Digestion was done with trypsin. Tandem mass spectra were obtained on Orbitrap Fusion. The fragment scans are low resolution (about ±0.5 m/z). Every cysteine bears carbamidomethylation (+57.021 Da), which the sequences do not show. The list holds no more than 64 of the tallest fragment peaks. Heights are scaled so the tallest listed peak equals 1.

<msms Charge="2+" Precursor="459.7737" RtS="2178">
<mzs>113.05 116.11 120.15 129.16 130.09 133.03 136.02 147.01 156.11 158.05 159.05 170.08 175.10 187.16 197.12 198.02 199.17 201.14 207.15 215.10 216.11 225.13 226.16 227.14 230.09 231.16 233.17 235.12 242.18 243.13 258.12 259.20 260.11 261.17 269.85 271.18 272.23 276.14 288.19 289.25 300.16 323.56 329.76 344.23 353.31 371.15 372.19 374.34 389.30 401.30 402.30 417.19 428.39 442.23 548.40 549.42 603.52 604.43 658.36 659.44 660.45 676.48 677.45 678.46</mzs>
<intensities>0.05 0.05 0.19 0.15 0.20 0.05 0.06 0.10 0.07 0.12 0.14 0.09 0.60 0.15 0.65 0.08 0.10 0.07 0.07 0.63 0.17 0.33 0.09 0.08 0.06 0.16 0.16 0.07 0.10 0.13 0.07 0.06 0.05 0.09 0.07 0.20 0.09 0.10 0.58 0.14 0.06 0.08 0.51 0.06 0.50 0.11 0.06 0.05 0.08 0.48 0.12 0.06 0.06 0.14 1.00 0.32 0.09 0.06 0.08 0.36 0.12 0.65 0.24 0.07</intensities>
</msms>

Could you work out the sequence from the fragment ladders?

For precursor m/z 459.7737 and charge 2+: neutral mass 917.533 Da.

y series (read from the C-terminus; start 19.018, water plus a proton):
y1 175.10: +156.08 = R
y2 288.19: +113.09 = L/I
y3 401.30: +113.11 = L/I
y4 548.40: +147.10 = F
y5 676.48: +128.08 = K/Q
Step from the last y ion to MH+: 242.06 = maybe E + L/I, or K/Q + N; order not shown

Take a proton (1.007) as the start and read the b series from the N-terminus:
b2 243.13: +242.12 = maybe E + L/I, or K/Q + N; order not shown
b3 371.15: +128.02 = K/Q

That gives [242.12](K/Q)FLLR; these steps do not settle the rest. Mass does not tell L from I, so L stands for either.

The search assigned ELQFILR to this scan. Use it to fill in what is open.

EL weighs 242.127, for the gap of 242.12.
Peptide mass: 917.533 Da (calculated).

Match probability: 0.99
Peak assignments: 175.10 = y1; 288.19 = y2; 401.30 = y3; 548.40 = y4; 676.48 = y5; 243.13 = b2; 371.15 = b3; 158.05 = y1-NH3; 271.18 = y2-NH3; 225.13 = b2-H2O; 215.10 = a2; 120.15 = immonium F; 402.30 = y3+i; 549.42 = y4+i; 677.45 = y5+i